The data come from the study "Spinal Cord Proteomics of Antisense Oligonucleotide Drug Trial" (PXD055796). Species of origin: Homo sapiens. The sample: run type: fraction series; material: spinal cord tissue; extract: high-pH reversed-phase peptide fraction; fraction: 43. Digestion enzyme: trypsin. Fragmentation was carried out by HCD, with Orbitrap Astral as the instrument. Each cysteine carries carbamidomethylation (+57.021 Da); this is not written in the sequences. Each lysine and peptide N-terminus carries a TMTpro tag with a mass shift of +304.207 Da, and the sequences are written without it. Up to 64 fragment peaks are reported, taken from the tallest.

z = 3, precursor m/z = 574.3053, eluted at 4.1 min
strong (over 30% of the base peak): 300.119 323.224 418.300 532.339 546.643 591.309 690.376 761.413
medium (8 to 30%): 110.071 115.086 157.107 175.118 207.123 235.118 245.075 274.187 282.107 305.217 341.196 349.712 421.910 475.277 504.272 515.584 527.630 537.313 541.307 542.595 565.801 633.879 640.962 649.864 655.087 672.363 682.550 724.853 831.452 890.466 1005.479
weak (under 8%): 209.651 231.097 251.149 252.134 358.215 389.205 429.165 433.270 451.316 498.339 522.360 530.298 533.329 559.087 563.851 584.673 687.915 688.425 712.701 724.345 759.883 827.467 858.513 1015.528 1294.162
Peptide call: INPSDEAVSTEVR, probability 99%
Theoretical neutral mass: 1719.8964 Da | Precursor mass error: -1.3 ppm | Explained intensity: 48% | Source protein: Microtubule-associated protein 1B (MAP1B, P46821) | Taxon: Homo sapiens | Termini: one end was not made by the enzyme | Residues the ladder does not order: P3-S4, T10-E11
Fragment matches: 175.118 y1, 274.187 y2, 504.272 y4, 591.309 y5, 690.376 y6, 761.413 y7, 1005.479 y9, 418.300 b1, 532.339 b2, 831.452 b5, 157.107 y1-H2O, 672.363 y6-H2O, 231.097 int TE, 245.075 int DE, 282.107 int PSD-H2O, 300.119 int PSD